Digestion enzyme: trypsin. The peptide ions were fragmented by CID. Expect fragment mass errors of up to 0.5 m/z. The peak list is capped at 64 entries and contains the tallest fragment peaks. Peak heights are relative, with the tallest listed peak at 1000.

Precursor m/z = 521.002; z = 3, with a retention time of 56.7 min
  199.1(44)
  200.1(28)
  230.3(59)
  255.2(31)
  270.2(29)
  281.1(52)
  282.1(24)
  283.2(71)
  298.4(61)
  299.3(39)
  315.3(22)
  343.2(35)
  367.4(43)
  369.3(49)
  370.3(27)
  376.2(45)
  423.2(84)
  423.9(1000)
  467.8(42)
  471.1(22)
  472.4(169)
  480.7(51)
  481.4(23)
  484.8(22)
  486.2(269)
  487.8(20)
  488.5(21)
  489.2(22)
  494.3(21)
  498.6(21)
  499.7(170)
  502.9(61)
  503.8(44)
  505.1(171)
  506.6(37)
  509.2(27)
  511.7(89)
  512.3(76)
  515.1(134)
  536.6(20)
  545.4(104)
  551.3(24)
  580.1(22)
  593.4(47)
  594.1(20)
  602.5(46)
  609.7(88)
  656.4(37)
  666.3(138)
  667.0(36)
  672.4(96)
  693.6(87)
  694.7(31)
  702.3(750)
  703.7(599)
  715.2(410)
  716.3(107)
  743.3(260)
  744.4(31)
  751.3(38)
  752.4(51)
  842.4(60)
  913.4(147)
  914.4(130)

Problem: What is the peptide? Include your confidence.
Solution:
1. [+229.1629]-LEQDIK[+229.1629]K[+229.1629] [0.85]
2. [+229.1629]-LEQDLK[+229.1629]K[+229.1629] [0.15]

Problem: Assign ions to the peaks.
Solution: 343.2 b1; 376.2 y1; 423.9 y3(2+); 472.4 b2; 481.4 y4(2+); 515.1 parent-H2O(3+); 545.4 y5(2+); 593.4 b6(2+); 609.7 y6(2+); 715.2 b4; 716.3 b4+i

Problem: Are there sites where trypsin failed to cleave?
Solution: No cut occurred after K6, so the count is 1.